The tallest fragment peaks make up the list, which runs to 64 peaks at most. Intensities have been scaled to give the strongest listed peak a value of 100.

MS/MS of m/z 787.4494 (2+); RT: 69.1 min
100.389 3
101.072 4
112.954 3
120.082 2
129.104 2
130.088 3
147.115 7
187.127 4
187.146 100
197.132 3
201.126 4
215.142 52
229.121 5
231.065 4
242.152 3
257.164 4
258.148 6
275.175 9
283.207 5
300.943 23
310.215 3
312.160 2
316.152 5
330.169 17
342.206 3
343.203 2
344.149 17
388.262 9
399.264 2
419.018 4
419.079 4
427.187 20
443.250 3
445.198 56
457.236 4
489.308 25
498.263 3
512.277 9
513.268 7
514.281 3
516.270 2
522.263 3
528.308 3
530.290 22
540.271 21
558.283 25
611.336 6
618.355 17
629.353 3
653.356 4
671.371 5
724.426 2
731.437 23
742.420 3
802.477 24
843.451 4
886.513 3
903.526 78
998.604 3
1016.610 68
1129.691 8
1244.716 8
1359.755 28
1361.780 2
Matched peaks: 147.12 = y1 +K, 275.18 = y2 +Q, 388.26 = y3 +L, 489.31 = y4 +T, 618.36 = y5 +E, 731.44 = y6 +L, 802.48 = y7 +A, 903.53 = y8 +T, 1016.61 = y9 +I, 1129.69 = y10 +I, 1244.72 = y11 +D, 1359.76 = y12 +D, 215.14 = b2 +TL, 330.17 = b3 +D, 445.20 = b4 +D, 558.28 = b5 +I, 671.37 = b6 +I, 843.45 = b8 +TA, 129.10 = y1-18, 130.09 = y1-17, 257.16 = y2-18, 258.15 = y2-17, 998.60 = y9-18, 197.13 = b2-18, 312.16 = b3-18, 427.19 = b4-18, 540.27 = b5-18, 653.36 = b6-18, 187.15 = a2, 530.29 = a5, 201.13 = int LD-28, 229.12 = int LD, 231.07 = int DD, 242.15 = int LQ, 342.21 = int DII, 343.20 = int TLQ, 344.15 = int LDD, 399.26 = int IITA, 457.24 = int LDDI, 101.07 = imm. Q
Peptide call: TLDDIITALETLQK
Match confidence: high
Chemical formula: C69H120N16O25
Error: +14.7 ppm
Protein: DegV family protein (KII88_00495, A0AB35FX87)
Protein positions: 143-156
Organism: Leuconostoc gelidum
Measured neutral mass: 1572.884 Da

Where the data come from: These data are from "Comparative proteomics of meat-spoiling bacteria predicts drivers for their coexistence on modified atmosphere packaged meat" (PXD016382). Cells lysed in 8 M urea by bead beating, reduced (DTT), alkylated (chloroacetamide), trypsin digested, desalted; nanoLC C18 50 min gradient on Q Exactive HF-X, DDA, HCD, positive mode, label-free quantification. Experimental condition: material: bacterial cells; medium: meat simulation medium; time: exponential growth phase. The protease here was trypsin. Fragmentation: HCD; instrument: Q Exactive HF-X.